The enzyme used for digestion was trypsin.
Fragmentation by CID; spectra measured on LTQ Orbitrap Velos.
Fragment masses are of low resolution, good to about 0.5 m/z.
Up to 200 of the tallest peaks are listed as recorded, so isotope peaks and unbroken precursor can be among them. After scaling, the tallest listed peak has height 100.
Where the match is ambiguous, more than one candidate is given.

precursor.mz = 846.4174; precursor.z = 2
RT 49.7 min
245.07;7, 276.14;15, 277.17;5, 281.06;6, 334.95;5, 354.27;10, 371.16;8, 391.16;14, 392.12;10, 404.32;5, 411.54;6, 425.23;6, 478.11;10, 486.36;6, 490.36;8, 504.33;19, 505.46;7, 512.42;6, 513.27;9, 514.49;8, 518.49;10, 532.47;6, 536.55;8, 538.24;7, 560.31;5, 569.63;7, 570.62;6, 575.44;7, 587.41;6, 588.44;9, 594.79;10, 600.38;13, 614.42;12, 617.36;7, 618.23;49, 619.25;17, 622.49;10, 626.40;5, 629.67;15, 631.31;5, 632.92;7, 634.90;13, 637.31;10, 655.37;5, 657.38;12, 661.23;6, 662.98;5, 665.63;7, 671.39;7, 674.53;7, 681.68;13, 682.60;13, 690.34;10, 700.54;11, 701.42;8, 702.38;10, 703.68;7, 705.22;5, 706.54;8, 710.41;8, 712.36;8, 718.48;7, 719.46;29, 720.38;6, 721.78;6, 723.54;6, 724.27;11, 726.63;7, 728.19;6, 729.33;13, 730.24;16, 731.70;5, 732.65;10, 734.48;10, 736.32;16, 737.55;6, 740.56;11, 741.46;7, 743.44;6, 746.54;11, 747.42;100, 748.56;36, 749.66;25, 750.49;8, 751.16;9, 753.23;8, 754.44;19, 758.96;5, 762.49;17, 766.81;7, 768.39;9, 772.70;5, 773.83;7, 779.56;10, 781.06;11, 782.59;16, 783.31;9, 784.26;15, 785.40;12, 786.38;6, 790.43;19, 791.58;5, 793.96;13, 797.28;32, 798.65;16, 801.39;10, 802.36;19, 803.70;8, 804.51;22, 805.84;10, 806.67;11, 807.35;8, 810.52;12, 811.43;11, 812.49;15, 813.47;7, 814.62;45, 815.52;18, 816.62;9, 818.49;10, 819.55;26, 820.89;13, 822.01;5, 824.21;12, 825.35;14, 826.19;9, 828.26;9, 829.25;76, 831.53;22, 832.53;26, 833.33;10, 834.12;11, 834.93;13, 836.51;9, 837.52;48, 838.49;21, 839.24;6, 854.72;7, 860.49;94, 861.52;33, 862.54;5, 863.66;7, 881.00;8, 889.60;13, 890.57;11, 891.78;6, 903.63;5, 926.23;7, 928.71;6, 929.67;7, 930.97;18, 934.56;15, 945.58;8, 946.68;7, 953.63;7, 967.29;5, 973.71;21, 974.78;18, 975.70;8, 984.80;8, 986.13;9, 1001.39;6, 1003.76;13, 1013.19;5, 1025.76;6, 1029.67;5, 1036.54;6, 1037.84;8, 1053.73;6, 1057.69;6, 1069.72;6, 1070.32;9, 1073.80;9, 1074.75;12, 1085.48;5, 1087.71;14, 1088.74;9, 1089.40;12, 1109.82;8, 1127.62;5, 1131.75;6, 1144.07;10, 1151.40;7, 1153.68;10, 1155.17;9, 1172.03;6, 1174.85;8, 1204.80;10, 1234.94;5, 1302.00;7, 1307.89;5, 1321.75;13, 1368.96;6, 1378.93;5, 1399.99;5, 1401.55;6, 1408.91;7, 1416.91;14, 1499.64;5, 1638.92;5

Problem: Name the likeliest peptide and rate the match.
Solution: IAADM[+15.9949]SNIIENLDTR (secure)

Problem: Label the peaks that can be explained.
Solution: 747.42 y6, 860.49 y7, 618.23 y5, 837.52 p-H2O(2+), 748.56 y6 13C, 861.52 y7 13C, 719.46 b7, 832.53 b8, 973.71 y8, 754.44 y13(2+), 504.33 y4, 619.25 y5 13C, 276.14 y2, 1087.71 y9, 1416.91 b13, 391.16 y3, 600.38 y5-H2O, 1321.75 y11, 1074.75 b10, 702.38 b7-NH3, 1088.74 y9 13C, 490.36 a5, 371.16 b4, 1174.85 y10, 945.58 b9, 505.46 y4 13C, 720.38 b7 13C, 587.41 b6-H2O, 486.36 y4-H2O

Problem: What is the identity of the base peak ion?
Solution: The m/z 747.42 peak is y6, meaning the last 6 residues (ENLDTR), charge 1+.

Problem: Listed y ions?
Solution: y2, y3, y4, y5, y6, y7, y8, y9, y10, y11 and y13.

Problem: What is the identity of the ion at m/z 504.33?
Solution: The annotation at m/z 504.33 is y4, which stands for the last 4 residues (LDTR), charge 1+.

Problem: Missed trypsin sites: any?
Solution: No missed sites.